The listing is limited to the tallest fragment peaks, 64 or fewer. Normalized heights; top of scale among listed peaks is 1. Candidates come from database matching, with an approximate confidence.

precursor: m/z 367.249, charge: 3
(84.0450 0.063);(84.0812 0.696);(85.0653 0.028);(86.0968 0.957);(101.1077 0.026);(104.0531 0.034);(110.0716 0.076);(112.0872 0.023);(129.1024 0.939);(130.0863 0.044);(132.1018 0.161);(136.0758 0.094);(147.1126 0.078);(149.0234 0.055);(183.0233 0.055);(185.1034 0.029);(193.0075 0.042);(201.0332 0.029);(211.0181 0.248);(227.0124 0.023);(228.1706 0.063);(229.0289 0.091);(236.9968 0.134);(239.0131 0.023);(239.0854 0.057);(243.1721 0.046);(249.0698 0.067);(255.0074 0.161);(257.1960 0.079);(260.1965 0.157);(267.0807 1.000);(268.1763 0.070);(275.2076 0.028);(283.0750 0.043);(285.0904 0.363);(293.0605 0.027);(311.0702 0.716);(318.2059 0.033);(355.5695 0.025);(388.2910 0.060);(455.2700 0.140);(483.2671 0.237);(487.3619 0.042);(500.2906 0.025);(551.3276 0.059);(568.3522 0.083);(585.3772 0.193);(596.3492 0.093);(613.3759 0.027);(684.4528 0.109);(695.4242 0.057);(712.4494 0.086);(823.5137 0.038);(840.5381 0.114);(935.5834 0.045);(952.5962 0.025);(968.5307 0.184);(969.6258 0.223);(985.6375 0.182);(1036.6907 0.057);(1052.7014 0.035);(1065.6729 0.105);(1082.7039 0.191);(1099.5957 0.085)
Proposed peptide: KRSQLVKKL
Est. probability: 99%
Other possibilities: none close
Monoisotopic mass: 1098.7237 Da; Protein match: Vam6/Vps39-like protein (VPS39, Q96JC1); Position in protein: 423-431; Organism: Homo sapiens; Neutral mass: 1098.725 Da; Order taken from the database: K1-Q4
Fragment assignments: imm(Q-NH3) at 84.0450 | imm(K-NH3) at 84.0812 | imm(L/I) at 86.0968 | a1 at 101.1077 | imm(R-NH3) at 112.0872 | y1 at 132.1018 | y2-NH3 at 243.1721 | y2 at 260.1965 | b2-NH3 at 268.1763 | y3 at 388.2910 | b4-NH3 at 483.2671 | y4 at 487.3619 | b4 at 500.2906 | b5-NH3 at 596.3492 | b5 at 613.3759 | a6 at 684.4528 | b6-NH3 at 695.4242 | b6 at 712.4494 | b7-NH3 at 823.5137 | b7 at 840.5381

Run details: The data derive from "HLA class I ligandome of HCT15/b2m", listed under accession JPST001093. The origin of the sample is Homo sapiens. There was no protease digestion in this experiment. Instrument used: Q Exactive.